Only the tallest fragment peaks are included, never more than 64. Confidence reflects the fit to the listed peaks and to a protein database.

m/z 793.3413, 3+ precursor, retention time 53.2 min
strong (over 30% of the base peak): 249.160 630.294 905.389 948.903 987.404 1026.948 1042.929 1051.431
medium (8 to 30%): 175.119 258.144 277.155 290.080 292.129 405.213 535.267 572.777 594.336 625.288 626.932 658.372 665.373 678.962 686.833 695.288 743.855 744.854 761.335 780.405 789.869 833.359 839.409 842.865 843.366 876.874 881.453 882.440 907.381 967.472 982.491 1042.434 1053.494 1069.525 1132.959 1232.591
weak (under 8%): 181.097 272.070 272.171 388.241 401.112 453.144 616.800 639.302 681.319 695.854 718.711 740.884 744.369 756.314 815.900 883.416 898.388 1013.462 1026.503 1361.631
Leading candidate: IYQC[+57.0215]EYC[+57.0215]EYSTTDASGFKR, confident, 99%
Mods: carbamidomethylation on C4 and carbamidomethylation on C7
Monoisotopic mass: 2376.9991 Da
Precursor mass error: +1.2 ppm
Cleavages seen: 15 of 18
Neutral mass: 2377.002 Da
Marked peaks: a2 = 249.16, y16^2 = 987.40, y17-17^2 = 1042.93, y17^2 = 1051.43, y10 = 1069.53, y14^2 M+1 = 843.37, b2 = 277.16, y6 = 665.37, y7 = 780.41, y8 = 881.45, y13^2 = 761.34, y14^2 = 842.87, y18^2 = 1132.96, internal YQ = 292.13, y9 = 982.49, y1 = 175.12, y11 = 1232.59, y17-18^2 = 1042.43, y15^2 = 907.38, b3 = 405.21, y10^2 = 535.27, y5 = 594.34, internal C[+57.0215]E = 290.08, y15-18^2 = 898.39, y12 = 1361.63, y11^2 = 616.80, internal C[+57.0215]EY = 453.14, internal C[+57.0215]E-18 = 272.07, y12^2 = 681.32

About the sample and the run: This sample is of Homo sapiens origin. The sample: strain: U2OS; treatment: hydroxyurea; time: 2 h; extract: His10-SUMO-2 conjugate purification (denaturing). Enzyme: trypsin. Fragmentation was done with HCD.